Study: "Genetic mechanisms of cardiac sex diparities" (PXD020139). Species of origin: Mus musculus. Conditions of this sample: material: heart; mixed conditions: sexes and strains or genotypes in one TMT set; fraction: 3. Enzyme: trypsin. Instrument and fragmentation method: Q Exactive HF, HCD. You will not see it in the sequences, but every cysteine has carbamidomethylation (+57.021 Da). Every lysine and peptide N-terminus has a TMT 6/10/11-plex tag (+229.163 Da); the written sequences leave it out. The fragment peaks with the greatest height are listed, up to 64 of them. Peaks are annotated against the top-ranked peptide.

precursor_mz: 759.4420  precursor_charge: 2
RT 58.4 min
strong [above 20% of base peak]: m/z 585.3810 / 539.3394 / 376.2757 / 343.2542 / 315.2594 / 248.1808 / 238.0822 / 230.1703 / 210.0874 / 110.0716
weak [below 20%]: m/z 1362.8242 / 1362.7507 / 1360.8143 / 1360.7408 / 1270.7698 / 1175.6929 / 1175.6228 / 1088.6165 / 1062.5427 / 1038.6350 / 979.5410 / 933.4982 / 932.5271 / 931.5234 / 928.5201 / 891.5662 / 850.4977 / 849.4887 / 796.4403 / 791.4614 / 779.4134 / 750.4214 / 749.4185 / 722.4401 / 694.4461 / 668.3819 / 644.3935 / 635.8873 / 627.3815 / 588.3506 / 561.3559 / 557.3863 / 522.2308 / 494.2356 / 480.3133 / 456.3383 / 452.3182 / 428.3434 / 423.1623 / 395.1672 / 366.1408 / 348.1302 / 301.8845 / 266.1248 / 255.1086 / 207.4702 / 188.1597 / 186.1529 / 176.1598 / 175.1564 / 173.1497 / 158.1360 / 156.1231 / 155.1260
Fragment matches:
m/z 110.07: immonium H
m/z 230.17: cleaved tag
m/z 266.12: internal HQ
m/z 315.26: a1
m/z 343.25: b1
m/z 376.28: y1
m/z 395.17: internal EHQ
m/z 428.34: a2
m/z 456.34: b2
m/z 539.34: y2
m/z 557.39: a3
m/z 585.38: b3
m/z 668.38: y3
m/z 694.45: a4
m/z 722.44: b4
m/z 779.41: y4-NH3
m/z 796.44: y4
m/z 850.50: b5
m/z 933.50: y5
m/z 979.54: b6
m/z 1062.54: y6
m/z 1175.62: y7
Assignment: LIEHQEYK - 0.99
Modifications: only the fixed ones
Molecular formula: C64[13C]8H114N14[15N]2O19
Theoretical neutral mass: 1516.8655 Da
Protein: Titin (Ttn, A2ASS6)
Position in protein: 25774-25781
Taxon: Mus musculus